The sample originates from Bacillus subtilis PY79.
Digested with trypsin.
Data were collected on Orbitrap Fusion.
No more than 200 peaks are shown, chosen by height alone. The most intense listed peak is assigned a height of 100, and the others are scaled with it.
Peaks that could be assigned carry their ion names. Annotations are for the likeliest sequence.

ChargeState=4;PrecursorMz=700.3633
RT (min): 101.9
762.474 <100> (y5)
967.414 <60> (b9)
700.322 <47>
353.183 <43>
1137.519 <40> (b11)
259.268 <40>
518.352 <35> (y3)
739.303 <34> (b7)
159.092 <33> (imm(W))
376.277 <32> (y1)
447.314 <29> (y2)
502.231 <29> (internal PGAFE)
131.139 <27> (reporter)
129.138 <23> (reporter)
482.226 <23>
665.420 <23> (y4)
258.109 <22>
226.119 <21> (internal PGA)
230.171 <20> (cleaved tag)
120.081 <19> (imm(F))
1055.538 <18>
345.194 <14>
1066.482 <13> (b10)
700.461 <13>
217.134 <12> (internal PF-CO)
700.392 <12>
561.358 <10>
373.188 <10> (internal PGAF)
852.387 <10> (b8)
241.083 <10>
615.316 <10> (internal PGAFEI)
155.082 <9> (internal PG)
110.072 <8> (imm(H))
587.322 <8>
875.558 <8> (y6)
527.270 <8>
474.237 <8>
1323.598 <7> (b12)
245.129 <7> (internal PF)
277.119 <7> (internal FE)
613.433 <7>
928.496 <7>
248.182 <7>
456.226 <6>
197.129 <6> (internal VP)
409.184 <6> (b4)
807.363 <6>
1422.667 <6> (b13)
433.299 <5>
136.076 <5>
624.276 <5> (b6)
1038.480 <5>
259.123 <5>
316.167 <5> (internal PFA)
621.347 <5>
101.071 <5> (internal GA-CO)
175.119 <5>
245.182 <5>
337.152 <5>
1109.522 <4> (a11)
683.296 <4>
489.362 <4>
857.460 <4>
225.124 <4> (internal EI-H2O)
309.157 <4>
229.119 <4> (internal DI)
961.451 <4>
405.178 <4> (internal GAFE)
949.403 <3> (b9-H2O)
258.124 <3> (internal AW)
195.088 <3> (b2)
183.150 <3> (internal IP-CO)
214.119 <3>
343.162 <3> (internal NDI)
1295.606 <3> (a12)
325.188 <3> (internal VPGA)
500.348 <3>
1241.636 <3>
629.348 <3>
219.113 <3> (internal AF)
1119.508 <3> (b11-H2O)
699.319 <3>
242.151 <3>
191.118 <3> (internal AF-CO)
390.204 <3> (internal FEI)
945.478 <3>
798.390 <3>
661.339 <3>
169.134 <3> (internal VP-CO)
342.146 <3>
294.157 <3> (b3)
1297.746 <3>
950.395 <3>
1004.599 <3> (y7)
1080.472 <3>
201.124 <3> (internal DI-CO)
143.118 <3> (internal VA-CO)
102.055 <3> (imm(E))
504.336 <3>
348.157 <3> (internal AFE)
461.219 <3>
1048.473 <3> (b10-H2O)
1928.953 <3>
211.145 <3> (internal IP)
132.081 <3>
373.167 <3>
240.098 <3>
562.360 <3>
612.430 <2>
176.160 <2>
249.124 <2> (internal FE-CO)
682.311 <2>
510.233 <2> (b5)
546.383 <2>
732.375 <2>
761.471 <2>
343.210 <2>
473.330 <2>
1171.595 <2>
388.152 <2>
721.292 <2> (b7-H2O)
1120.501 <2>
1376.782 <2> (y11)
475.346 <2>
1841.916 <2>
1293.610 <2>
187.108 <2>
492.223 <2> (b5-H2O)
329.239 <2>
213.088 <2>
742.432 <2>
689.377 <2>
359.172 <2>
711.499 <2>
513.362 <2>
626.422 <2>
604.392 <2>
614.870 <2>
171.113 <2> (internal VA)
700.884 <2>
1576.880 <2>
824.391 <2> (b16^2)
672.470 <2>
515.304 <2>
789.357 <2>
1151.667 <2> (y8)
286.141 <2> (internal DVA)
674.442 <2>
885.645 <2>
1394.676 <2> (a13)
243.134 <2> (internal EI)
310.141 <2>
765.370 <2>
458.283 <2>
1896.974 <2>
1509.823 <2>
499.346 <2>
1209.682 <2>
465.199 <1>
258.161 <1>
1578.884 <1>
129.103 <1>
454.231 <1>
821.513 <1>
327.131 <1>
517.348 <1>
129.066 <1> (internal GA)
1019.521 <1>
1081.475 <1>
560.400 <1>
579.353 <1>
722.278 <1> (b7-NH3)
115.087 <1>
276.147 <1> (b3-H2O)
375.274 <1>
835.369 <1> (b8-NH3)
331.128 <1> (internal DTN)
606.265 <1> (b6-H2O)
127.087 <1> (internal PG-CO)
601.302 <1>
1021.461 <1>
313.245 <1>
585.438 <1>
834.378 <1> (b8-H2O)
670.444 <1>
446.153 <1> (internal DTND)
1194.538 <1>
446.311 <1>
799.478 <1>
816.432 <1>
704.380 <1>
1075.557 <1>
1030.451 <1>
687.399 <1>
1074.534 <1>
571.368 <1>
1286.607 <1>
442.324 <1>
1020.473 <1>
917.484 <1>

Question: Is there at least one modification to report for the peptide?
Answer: Modified: yes (a TMT 6/10/11-plex tag on K24).

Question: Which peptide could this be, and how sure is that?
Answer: HGVDTNDIDVAWVPGAFEIPFAAK[TMT6plex] (confidence 0.99)

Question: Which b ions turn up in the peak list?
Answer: b2, b3, b4, b5, b6, b7, b8, b9, b10, b11, b12, b13 and b16.

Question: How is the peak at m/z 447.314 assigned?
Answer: At m/z 447.314 the ion is y2, which denotes the last 2 residues (AK), charge 1+.

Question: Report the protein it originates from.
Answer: 6,7-dimethyl-8-ribityllumazine synthase (ribH, P11998), residues 41 to 64.

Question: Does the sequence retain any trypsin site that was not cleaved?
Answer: Count: 0.